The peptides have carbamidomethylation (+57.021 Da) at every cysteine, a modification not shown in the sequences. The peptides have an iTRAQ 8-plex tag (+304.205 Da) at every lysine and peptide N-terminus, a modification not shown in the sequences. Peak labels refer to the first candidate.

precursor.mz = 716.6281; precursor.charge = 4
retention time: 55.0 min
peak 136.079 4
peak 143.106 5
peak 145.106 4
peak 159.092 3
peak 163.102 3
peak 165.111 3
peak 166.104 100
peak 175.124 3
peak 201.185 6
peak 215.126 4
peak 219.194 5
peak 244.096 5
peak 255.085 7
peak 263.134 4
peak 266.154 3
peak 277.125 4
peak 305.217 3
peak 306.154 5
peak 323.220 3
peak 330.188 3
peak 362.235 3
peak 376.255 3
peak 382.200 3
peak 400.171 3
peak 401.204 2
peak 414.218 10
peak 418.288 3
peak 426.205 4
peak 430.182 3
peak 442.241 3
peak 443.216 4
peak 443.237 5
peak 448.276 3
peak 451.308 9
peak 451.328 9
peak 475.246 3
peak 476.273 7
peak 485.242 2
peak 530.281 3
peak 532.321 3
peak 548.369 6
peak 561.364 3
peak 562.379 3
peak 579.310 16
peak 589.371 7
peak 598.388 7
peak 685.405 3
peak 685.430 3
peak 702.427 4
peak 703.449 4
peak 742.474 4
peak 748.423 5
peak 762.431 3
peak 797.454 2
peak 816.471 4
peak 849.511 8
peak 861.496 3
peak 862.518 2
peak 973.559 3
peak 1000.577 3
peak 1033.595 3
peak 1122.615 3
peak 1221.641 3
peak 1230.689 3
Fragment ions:
y(2)+: 598.39
y(3)+: 685.43
y(4)+: 816.47
y(6)+: 1000.58
b(1)+: 362.24
b(2)+: 476.27
b(3)+: 589.37
b(5)+: 849.51
b(8)+: 1221.64
a(2)+: 448.28
a(3)+: 561.36
imm. W: 159.09
Call: GNLLFEQDQNWDVALMSFK
Estimated probability: 90%
Alternatives: none
Mods: only the fixed ones | Molecular formula: C116[13C]14H199N31[15N]2O37S | Mass error: -0.1 ppm | Explained intensity: 15% | Bonds covered: 9 of 18 | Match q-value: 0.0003 | Residues whose order the peaks leave open: L4-F5, E6-D8, Q9-V13, A14-L15, F18-K19

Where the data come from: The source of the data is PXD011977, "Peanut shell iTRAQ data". In terms of species, the sample is from Arachis hypogaea. The digesting enzyme was trypsin. Source instrument: TripleTOF 5600.